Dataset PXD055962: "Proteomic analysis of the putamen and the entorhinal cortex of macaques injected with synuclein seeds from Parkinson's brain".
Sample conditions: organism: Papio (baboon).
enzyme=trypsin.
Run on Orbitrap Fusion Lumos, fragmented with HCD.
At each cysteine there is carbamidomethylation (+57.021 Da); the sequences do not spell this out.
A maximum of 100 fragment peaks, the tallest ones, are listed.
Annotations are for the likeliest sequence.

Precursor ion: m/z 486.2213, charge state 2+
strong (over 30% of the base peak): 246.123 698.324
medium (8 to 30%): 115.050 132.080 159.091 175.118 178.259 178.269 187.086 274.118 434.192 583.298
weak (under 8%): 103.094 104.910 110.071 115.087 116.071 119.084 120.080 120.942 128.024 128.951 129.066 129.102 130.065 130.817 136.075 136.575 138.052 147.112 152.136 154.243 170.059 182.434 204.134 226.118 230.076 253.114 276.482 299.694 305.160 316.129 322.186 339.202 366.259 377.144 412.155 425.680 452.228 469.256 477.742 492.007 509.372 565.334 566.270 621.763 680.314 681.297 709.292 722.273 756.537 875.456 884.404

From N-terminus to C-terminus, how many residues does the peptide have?
Residues: 7.

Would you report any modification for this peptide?
The answer is no.

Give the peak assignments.
y1 175.118, y2 322.186, y3 469.256, y4 583.298, y5 698.324, y6 884.404, b2 274.118, y2-NH3 305.160, y3-NH3 452.228, y4-NH3 566.270, y5-H2O 680.314, y5-NH3 681.297, y6-NH3²⁺ 434.192, a2 246.123, int DN 230.076, int DNF 377.144, immonium F 120.080, immonium W 159.091

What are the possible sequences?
{"SWDNFFR": "99%"}

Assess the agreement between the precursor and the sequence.
Since the calculated m/z is 486.2221, the error works out to -1.7 ppm.

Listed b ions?
b2.

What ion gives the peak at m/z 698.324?
Assignment for m/z 698.324: y5, i.e. the last 5 residues (DNFFR), charge 1+.